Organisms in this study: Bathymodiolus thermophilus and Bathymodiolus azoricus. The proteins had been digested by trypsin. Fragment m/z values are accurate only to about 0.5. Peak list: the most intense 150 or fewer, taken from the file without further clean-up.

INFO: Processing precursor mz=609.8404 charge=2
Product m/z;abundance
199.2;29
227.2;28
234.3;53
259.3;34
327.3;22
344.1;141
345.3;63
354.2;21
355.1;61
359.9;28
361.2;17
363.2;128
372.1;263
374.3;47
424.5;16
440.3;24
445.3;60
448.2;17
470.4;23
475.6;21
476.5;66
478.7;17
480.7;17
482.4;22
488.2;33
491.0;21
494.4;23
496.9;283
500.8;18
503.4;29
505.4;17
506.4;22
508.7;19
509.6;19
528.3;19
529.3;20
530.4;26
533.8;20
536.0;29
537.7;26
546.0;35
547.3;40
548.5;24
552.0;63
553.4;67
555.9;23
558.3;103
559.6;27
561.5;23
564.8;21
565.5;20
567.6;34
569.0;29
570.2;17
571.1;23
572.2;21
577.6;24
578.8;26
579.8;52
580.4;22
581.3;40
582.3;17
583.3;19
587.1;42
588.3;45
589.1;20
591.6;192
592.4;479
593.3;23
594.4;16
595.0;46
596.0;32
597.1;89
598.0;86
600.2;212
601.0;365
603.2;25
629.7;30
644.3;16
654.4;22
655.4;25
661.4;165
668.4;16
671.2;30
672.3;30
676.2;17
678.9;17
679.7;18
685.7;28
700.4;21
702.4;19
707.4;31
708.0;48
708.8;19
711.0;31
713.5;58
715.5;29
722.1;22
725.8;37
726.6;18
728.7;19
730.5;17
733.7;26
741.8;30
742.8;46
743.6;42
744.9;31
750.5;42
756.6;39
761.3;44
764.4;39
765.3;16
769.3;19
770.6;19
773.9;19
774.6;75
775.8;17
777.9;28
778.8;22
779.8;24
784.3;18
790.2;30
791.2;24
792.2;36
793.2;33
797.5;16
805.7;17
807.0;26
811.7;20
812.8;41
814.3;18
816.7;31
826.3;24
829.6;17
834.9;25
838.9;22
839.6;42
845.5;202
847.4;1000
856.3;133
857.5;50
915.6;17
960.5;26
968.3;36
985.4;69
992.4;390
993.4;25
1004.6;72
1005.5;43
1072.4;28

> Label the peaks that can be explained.
y3 363.2; y5 547.3; y6 661.4; y8 845.5; y9 992.4; y9++ 496.9; b2 227.2; b3 374.3; b4 445.3; b5 558.3; b8 856.3; y5-H2O 529.3; b6-H2O 654.4; a2 199.2; precursor-H2O++ 601.0; b8 M+1 857.5; y9 M+1 993.4

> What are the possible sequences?
LIM(ox)ALNALESK
Confidence: very strong, 99%

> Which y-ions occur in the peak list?
y3, y5, y6, y8 and y9.

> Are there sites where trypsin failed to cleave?
Zero missed sites.

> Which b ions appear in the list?
b2, b3, b4, b5 and b8.